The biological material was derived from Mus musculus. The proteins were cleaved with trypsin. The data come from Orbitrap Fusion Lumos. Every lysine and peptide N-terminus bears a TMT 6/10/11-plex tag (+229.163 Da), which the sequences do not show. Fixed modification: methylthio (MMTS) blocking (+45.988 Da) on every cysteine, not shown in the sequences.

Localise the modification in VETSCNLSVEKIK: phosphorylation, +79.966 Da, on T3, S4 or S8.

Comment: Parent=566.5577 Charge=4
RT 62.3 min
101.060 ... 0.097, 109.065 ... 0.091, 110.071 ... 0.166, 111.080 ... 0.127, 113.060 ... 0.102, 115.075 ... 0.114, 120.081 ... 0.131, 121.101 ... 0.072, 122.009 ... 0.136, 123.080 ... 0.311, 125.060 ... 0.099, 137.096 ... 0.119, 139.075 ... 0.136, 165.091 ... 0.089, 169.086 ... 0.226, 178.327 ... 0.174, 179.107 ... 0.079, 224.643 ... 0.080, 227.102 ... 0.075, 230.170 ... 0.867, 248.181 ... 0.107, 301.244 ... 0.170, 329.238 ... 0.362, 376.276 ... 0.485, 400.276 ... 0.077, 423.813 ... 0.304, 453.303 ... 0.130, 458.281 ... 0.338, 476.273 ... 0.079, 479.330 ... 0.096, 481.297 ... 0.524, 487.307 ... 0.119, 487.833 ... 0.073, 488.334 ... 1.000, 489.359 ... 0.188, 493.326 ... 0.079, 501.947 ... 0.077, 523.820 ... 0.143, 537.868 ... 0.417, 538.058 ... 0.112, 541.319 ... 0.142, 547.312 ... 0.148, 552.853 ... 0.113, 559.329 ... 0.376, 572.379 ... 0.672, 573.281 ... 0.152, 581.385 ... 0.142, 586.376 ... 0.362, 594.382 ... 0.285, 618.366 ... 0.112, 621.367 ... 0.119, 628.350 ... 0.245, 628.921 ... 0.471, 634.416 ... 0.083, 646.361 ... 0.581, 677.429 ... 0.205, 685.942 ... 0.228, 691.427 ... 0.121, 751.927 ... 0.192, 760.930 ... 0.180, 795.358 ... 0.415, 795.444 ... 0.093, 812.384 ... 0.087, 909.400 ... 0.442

Site assignment: S8 (VETSCNLS(ph)VEKIK). What is seen for b4 at 646.361, b5 at 795.358 and b6 at 909.400 fits S8 and does not fit S4. b4 at 646.361, b5 at 795.358 and b6 at 909.400 can be explained by S8 but not by T3.

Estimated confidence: 99%
Ion assignments: 230.170 whole tag | 301.244 a1 | 329.238 b1 | 376.276 y1 | 423.813 y3^2 | 458.281 b2 | 479.330 y4-18^2 | 487.307 internal EK | 488.334 y4^2 | 489.359 y2 | 537.868 y5^2 | 541.319 b3-18 | 559.329 b3 | 572.379 y6-98^2 | 586.376 internal VEK | 618.366 a4 | 621.367 y6^2 | 628.350 b4-18 | 628.921 y7-98^2 | 646.361 b4 | 685.942 y8-98^2 | 795.358 b5 | 909.400 b6